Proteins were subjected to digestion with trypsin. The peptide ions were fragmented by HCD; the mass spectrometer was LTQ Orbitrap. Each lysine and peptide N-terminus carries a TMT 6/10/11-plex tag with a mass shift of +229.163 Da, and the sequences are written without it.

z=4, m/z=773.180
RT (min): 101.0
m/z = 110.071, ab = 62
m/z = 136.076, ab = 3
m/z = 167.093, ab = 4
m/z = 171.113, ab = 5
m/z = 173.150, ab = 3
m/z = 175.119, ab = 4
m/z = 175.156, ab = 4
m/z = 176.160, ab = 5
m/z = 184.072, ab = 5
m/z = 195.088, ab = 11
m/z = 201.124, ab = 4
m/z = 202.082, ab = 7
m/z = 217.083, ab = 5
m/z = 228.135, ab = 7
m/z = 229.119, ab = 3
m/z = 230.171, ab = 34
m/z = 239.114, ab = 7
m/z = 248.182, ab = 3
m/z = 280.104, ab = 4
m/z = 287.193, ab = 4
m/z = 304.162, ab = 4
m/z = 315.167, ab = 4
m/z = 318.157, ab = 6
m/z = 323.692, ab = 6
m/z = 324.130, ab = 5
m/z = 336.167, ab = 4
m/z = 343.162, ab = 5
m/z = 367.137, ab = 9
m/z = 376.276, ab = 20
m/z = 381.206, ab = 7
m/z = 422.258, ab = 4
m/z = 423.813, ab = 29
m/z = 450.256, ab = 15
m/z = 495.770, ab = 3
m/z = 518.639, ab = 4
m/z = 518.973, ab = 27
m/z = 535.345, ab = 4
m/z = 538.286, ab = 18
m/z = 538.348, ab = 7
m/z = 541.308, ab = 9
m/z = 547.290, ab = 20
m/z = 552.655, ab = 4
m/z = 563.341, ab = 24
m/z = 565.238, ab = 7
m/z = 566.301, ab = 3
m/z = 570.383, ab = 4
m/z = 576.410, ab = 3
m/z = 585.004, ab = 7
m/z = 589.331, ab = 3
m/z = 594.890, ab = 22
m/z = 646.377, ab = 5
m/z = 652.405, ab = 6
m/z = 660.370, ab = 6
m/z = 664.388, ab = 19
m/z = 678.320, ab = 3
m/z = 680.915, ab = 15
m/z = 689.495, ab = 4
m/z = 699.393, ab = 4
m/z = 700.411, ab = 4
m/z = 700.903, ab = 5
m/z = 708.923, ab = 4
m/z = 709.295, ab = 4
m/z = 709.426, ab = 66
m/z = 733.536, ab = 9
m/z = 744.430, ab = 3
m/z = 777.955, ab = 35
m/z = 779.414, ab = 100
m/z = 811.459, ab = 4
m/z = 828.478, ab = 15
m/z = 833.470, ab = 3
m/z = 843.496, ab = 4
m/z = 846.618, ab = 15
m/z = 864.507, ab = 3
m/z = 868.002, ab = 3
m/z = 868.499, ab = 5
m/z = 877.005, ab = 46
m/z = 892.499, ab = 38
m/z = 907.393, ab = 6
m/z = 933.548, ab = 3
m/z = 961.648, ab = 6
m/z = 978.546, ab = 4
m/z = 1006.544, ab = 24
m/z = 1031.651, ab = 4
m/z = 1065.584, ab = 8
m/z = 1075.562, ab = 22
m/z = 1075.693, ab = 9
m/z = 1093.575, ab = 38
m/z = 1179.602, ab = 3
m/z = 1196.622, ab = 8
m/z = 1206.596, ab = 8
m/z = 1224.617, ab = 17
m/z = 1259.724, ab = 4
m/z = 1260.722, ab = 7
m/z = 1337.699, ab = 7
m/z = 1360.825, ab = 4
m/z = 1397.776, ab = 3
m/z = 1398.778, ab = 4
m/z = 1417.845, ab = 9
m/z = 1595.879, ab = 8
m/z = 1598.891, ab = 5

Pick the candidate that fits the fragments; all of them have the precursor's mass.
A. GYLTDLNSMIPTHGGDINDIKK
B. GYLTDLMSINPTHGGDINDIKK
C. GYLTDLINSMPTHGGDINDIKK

Answer: A

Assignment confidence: 0.99
Peak labels: 376.276 [y1]; 733.536 [y2]; 846.618 [y3]; 423.813 [y3++]; 961.648 [y4]; 1075.693 [y5]; 538.348 [y5++]; 594.890 [y6++]; 652.405 [y7++]; 1360.825 [y8]; 680.915 [y8++]; 1417.845 [y9]; 709.426 [y9++]; 777.955 [y10++]; 518.973 [y10+++]; 828.478 [y11++]; 552.655 [y11+++]; 877.005 [y12++]; 585.004 [y12+++]; 933.548 [y13++]; 287.193 [b1]; 450.256 [b2]; 563.341 [b3]; 664.388 [b4]; 779.414 [b5]; 892.499 [b6]; 1006.544 [b7]; 1093.575 [b8]; 1224.617 [b9]; 1337.699 [b10]; 868.002 [y12-H2O++]; 868.499 [y12-NH3++]; 646.377 [b4-H2O]; 1075.562 [b8-H2O]; 1206.596 [b9-H2O]; 422.258 [a2]; 535.345 [a3]; 864.507 [a6]; 978.546 [a7]; 1065.584 [a8]; 1196.622 [a9]; 167.093 [int HG-CO]; 184.072 [int NS-H2O]; 195.088 [int HG]; 201.124 [int DL-CO]; 202.082 [int NS]; 217.083 [int TD]; 228.135 [int LN]; 229.119 [int DL]; 239.114 [int TH]; 315.167 [int LNS]; 318.157 [int PTH-H2O]; 336.167 [int PTH]; 343.162 [int DLN]; 367.137 [int HGGD]; 565.238 [int PTHGGD]; 110.071 [imm H]; 136.076 [imm Y]; 230.171 [cleaved tag]